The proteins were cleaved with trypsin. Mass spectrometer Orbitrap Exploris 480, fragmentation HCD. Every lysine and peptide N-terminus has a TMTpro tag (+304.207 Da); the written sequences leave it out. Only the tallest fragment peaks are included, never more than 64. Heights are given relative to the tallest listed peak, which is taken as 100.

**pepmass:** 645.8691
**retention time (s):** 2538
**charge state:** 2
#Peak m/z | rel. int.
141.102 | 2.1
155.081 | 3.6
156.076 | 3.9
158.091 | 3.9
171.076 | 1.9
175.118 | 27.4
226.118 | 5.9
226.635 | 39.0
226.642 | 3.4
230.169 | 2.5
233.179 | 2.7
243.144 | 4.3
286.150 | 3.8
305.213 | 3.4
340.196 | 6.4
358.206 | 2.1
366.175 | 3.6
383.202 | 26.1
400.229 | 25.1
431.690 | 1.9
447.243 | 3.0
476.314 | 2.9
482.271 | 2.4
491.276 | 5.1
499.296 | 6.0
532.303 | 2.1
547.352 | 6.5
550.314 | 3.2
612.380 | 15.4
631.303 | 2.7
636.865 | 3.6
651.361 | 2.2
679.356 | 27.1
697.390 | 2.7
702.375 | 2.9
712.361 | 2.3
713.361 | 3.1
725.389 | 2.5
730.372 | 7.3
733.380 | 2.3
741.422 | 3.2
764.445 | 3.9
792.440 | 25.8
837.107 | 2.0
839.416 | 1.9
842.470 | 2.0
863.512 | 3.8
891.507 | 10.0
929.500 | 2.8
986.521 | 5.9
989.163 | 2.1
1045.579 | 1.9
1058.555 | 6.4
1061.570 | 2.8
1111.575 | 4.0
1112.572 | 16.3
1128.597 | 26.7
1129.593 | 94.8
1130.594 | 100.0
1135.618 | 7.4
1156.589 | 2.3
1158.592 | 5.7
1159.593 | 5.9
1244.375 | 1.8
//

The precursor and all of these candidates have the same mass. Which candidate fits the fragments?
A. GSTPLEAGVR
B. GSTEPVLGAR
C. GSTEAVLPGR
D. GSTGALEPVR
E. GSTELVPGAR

E; GSTELVPGAR.

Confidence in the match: 99%
Matched peaks: 158.091 y1-NH3; 175.118 y1; 226.118 PGA internal; 286.150 y3-NH3; 305.213 intact tag; 383.202 y4-NH3; 400.229 y4; 482.271 y5-NH3; 499.296 y5; 532.303 b3-H2O; 550.314 b3; 612.380 y6; 636.865 prec-H2O++; 651.361 a4; 679.356 b4; 741.422 y7; 764.445 a5; 792.440 b5; 842.470 y8; 863.512 a6; 891.507 b6; 929.500 y9; 1045.579 b8